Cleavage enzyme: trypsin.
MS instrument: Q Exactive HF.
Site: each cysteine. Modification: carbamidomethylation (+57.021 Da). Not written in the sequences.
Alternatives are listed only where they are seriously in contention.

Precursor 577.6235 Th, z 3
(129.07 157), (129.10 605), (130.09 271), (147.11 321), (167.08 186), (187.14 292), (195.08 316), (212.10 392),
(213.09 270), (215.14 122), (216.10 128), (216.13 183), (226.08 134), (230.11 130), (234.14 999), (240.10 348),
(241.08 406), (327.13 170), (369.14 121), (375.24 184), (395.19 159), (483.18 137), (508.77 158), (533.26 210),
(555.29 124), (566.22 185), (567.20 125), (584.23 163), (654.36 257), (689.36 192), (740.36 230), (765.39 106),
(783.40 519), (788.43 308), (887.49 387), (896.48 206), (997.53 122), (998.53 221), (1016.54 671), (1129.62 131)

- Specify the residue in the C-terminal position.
  Lysine, symbol K.

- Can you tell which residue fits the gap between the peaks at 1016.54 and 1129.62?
  The two peaks differ by 113.08; this matches leucine or isoleucine (L/I), residue mass 113.08.

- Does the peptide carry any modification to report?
  None to report.

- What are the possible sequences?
  QEENTIEVVRPSDSK
Probability: 99%
Lower-ranked matches: none

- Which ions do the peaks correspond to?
  y1-H2O (129.10), y1-NH3 (130.09), y1 (147.11), int. TI-CO (187.14), int. TI (215.14), int. NT (216.10), y2-H2O (216.13), a2 (230.11), y2 (234.14), b2-H2O (240.10), b2-NH3 (241.08), b3-H2O (369.14), b4-H2O (483.18), y9^2+ (508.77), y5 (533.26), b5-H2O (584.23), y6 (689.36), b13-H2O^2+ (740.36), y7 (788.43), y8 (887.49), y9-H2O (998.53), y9 (1016.54), y10 (1129.62)

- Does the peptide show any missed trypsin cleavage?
  It has none.

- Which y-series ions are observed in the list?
  y1, y2, y5, y6, y7, y8, y9 and y10.

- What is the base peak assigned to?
  The peak at m/z 234.14 belongs to y2, i.e. the last 2 residues (SK), charge 1+.